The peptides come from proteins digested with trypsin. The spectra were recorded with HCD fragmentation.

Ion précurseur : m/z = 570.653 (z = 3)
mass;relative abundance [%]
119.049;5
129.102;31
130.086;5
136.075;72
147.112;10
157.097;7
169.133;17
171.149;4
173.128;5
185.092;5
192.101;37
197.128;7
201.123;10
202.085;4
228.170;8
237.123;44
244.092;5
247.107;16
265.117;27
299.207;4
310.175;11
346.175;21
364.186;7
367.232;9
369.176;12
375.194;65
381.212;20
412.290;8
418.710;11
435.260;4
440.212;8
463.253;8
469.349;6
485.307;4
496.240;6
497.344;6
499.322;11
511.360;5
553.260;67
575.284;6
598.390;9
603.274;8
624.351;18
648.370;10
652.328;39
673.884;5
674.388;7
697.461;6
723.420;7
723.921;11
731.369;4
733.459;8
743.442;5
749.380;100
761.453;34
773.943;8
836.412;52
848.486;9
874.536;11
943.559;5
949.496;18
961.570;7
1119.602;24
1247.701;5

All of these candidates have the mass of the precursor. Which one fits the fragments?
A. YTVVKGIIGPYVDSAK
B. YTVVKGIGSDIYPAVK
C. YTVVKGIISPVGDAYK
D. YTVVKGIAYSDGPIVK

C
The counts of b and y ions that match are 16 for A, 13 for B, 24 for C and 13 for D.

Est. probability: 99%
Matched peaks: y1-H2O 129.102, y1-NH3 130.086, imm Y 136.075, y1 147.112, int VG 157.097, int PV-CO 169.133, int TV-CO 173.128, int SP 185.092, int PV 197.128, int TV 201.123, int VK 228.170, a2 237.123, int GDA 244.092, b2-H2O 247.107, b2 265.117, int KGI 299.207, y2 310.175, b3-H2O 346.175, b3 364.186, int PVGD 369.176, y7++ 375.194, y3 381.212, int KGII 412.290, y8++ 418.710, a4 435.260, int PVGDA 440.212, b4 463.253, y4 496.240, y5 553.260, int PVGDAY 603.274, y12++ 624.351, b6 648.370, y6 652.328, y13++ 673.884, y13++ 13C 674.388, y14++ 723.420, y14++ 13C 723.921, y7-H2O 731.369, a7 733.459, b7-H2O 743.442, y7 749.380, b7 761.453, y15++ 773.943, y8 836.412, b8 874.536, b9-H2O 943.559, y9 949.496, b9 961.570, y11 1119.602, y12 1247.701